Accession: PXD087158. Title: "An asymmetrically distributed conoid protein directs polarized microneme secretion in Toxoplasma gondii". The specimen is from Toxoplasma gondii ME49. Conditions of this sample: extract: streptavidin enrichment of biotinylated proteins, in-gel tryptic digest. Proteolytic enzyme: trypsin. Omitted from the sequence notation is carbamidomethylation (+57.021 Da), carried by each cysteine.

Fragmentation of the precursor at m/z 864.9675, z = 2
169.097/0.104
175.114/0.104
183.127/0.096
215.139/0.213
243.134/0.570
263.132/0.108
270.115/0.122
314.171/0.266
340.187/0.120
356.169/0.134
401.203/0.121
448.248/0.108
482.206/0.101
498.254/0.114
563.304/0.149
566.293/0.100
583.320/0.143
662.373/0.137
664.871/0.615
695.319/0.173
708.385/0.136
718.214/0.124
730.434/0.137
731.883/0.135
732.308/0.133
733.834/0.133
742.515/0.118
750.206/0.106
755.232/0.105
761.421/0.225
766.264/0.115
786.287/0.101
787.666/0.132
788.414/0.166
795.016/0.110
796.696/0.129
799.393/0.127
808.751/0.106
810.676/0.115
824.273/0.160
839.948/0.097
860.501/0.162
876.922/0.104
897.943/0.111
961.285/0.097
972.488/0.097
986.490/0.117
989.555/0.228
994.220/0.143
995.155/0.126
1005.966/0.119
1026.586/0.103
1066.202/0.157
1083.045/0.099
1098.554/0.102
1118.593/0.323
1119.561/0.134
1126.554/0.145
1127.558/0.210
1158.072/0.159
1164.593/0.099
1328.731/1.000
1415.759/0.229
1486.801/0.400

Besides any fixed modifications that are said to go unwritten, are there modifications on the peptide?
Nope.

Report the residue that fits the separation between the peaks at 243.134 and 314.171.
For a gap of 71.037, the match is alanine (A), with residue mass 71.037.

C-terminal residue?
The residue is lysine (K).

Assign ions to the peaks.
215.139 a2
243.134 b2
314.171 b3
340.187 PLE internal
401.203 b4
498.254 b5
563.304 y5
662.373 y6
664.871 y12++
708.385 y13++
860.501 y8
989.555 y9
1118.593 y10
1328.731 y12
1415.759 y13
1486.801 y14

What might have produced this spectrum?
IEASPLEEVVVTDSIK
Est. probability: 99%

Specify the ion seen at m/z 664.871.
The peak at m/z 664.871 comes from y12++, that is, the last 12 residues (PLEEVVVTDSIK), charge 2+.

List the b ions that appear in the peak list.
b2, b3, b4 and b5.

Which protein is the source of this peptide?
ribose-phosphate diphosphokinase (TGME49_220100, S8F5K6), residues 501 to 516.